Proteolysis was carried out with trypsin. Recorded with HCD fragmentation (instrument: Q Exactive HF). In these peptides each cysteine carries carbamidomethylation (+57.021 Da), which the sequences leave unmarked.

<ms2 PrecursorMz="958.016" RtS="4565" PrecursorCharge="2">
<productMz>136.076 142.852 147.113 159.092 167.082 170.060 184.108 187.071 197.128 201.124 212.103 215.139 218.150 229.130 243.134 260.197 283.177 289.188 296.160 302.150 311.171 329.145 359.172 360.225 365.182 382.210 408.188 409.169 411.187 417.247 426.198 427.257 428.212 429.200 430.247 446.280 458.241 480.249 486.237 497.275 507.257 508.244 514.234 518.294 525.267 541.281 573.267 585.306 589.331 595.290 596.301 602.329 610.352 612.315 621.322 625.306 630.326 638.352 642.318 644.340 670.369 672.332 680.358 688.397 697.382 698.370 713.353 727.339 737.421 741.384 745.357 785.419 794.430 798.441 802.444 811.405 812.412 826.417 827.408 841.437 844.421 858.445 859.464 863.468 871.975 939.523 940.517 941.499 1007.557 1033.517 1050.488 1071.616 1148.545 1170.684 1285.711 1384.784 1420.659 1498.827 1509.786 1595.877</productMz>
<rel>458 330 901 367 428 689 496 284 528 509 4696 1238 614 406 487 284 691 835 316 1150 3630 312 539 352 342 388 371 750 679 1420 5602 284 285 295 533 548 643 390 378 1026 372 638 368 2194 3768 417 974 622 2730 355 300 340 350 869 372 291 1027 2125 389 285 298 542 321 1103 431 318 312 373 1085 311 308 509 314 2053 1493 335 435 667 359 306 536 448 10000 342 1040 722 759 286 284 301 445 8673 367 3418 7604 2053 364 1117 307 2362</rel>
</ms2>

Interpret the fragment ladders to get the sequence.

For the precursor at m/z 958.016 in charge state 2+, the neutral mass is 1914.017 Da.

y series | from C-terminus | start H2O + H+ (19.018):
y1 147.113: +128.095 = K
y2 218.150: +71.037 = A
y3 289.188: +71.038 = A
y4 360.225: +71.037 = A
y5 417.247: +57.022 = G
y6 518.294: +101.047 = T
y7 589.331: +71.037 = A
y8 688.397: +99.066 = V
y9 802.444: +114.047 = N
y10 859.464: +57.020 = G
y12 1071.616: +212.152 = possibly L/I + V (order not shown)
y13 1170.684: +99.068 = V
y14 1285.711: +115.027 = D
y15 1384.784: +99.073 = V
y16 1498.827: +114.043 = N
y17 1595.877: +97.050 = P
Whole peptide (MH+) minus the last y ion: 319.15 = possibly R + Y (order not shown)

In the b series, reading runs from the N-terminus and begins at a proton (1.007):
b 630.326: +629.319 = residues not identified by this step
b 745.357: +115.031 = D
b 844.421: +99.064 = V

These singly charged ions give only part of the sequence: [gap 319.15]PNVDV[gap 212.152]GNVATGAAAK.

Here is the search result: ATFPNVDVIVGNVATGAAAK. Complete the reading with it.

319.15 Da is ATF, whose residues add up to 319.153.
212.152 Da is IV, whose residues add up to 212.152.
Total: 1914.021 Da calculated, 1914.017 Da from the precursor.

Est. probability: 99%
Explained peaks: y1 147.113; int. PN-CO 184.108; y2-NH3 201.124; int. PN 212.103; y2 218.150; y3 289.188; b3-H2O 302.150; int. PNV 311.171; int. NVD 329.145; int. FPN 359.172; y4 360.225; y5 417.247; int. PNVD 426.198; int. VDVI 427.257; int. NVDV 428.212; int. FPNV 458.241; b5-NH3 514.234; y6 518.294; int. PNVDV 525.267; y7 589.331; a6 602.329; b6-H2O 612.315; b6 630.326; int. PNVDVI 638.352; y8 688.397; b7-H2O 727.339; b7 745.357; y9-NH3 785.419; y17(2+) 798.441; y9 802.444; b8-H2O 826.417; b8 844.421; y10 859.464; y18-NH3(2+) 863.468; y18(2+) 871.975; y11-H2O 940.517; y11-NH3 941.499; y12 1071.616; y13 1170.684; y14 1285.711; y15 1384.784; y16 1498.827; y17 1595.877